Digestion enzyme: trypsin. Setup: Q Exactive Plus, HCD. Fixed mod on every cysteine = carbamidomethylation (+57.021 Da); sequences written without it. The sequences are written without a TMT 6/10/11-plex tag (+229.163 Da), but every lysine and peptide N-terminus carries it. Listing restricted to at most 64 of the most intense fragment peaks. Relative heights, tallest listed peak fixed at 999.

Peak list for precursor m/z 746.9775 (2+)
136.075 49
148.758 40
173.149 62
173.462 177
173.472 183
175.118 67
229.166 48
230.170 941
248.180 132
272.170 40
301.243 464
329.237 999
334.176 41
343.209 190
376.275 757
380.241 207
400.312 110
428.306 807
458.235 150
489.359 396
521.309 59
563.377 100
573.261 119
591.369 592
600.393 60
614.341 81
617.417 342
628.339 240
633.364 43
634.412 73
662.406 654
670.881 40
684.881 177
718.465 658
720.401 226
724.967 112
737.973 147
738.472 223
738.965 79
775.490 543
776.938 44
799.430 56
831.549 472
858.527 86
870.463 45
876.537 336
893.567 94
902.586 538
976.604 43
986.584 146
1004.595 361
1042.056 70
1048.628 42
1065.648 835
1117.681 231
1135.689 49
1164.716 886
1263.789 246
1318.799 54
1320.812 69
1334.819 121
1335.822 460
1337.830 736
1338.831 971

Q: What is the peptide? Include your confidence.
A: VVYALTQIK, 0.99

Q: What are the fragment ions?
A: immonium Y at 136.08 | tag ion at 230.17 | a1 at 301.24 | b1 at 329.24 | internal VYA at 334.18 | y1 at 376.28 | a2 at 400.31 | b2 at 428.31 | y2 at 489.36 | a3 at 563.38 | b3 at 591.37 | y3-NH3 at 600.39 | y3 at 617.42 | a4 at 634.41 | b4 at 662.41 | y4 at 718.47 | parent-H2O++ at 737.97 | parent-H2O++ isotope at 738.47 | b5 at 775.49 | y5 at 831.55 | b6-H2O at 858.53 | b6 at 876.54 | y6 at 902.59 | a7 at 976.60 | b7-H2O at 986.58 | b7 at 1004.60 | y7-NH3 at 1048.63 | y7 at 1065.65 | b8 at 1117.68 | y8 at 1164.72

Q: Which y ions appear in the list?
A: y1, y2, y3, y4, y5, y6, y7 and y8.